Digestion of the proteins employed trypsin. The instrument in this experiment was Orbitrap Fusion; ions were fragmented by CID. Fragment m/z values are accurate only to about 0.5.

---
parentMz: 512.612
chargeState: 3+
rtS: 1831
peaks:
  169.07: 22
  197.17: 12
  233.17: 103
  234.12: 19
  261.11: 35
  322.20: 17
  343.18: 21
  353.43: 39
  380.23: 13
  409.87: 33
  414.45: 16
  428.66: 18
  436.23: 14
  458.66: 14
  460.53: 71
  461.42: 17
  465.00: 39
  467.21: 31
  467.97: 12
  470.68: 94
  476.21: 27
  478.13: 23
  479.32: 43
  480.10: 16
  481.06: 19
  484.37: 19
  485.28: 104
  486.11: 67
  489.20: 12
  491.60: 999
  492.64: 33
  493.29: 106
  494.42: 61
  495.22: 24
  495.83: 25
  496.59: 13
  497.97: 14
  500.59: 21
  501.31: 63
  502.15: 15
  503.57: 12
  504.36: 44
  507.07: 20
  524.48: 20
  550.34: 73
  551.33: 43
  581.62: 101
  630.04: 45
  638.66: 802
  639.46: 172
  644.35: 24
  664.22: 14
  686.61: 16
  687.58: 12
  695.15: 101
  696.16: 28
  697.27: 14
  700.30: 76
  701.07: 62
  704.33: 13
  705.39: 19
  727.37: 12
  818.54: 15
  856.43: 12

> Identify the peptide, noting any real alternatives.
M[Oxidation]INNQTLARPYAK - confident

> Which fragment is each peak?
478.13 y(4), 353.43 y(6) 2+, 409.87 y(7) 2+, 460.53 y(8) 2+, 581.62 y(10) 2+, 638.66 y(11) 2+, 695.15 y(12) 2+, 261.11 b(2), 700.30 b(6)-H2O, 233.17 a(2)

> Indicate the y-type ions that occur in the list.
y4, y6, y7, y8, y10, y11 and y12.

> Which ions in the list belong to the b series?
b2.

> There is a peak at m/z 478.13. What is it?
m/z 478.13 represents y(4), namely the last 4 residues (PYAK), charge 1+.